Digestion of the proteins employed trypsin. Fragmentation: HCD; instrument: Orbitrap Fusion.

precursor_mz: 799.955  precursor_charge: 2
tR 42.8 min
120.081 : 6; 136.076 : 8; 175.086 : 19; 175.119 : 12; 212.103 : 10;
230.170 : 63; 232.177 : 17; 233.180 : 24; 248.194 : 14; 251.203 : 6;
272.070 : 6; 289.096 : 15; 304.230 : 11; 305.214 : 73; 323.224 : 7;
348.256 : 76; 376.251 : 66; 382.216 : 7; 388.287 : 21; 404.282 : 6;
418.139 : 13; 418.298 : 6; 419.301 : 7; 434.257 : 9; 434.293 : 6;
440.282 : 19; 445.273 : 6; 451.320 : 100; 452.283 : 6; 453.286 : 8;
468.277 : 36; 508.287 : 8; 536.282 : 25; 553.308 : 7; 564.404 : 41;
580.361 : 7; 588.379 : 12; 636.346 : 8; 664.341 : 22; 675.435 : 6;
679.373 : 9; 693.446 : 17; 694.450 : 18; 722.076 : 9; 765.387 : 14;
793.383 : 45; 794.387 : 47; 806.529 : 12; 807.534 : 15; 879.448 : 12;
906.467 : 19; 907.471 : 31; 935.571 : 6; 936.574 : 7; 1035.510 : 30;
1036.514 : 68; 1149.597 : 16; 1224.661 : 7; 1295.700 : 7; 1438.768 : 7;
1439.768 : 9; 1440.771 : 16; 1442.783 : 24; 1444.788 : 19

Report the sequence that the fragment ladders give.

Converting the precursor at m/z 799.955 (2+) to neutral mass gives 1597.895 Da.

y series, C-terminal end first, starting from the mass of water plus a proton (19.018):
y1 451.320: +432.302 = K(+304.21)
y2 564.404: +113.084 = L/I
y3 693.446: +129.042 = E
y4 806.529: +113.083 = L/I
y5 935.571: +129.042 = E
Final y -> MH+: 663.33 = residues left unassigned

b series from the N-terminal end, starting value H+ (1.007):
b1 376.251: +375.244 = A with the terminal +304.21
b2 536.282: +160.031 = C(+57.02)
b3 664.341: +128.059 = Q
b4 793.383: +129.042 = E
b5 906.467: +113.084 = L/I
b6 1035.510: +129.043 = E
Between the last b ion and the whole peptide (MH+ - H2O): 545.38 = a gap, perhaps K(+304.21) + L/I

The peptide comes out as [+304.2071]-AC[+57.0215]QELELK[+304.2071], calculated mass 1597.899 Da. Caveat: nothing in these steps tells L from I.

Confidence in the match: 0.99
Explained peaks: y1+ 451.320 | y2+ 564.404 | y3+ 693.446 | y4+ 806.529 | y5+ 935.571 | b1+ 376.251 | b2+ 536.282 | b3+ 664.341 | b4+ 793.383 | b5+ 906.467 | b6+ 1035.510 | y1-NH3+ 434.293 | y3-H2O+ 675.435 | a1+ 348.256 | a2+ 508.287 | a3+ 636.346 | a4+ 765.387 | int(C[+57.0215]QE) 418.139 | cleaved tag 305.214 | y5+ 13C 936.574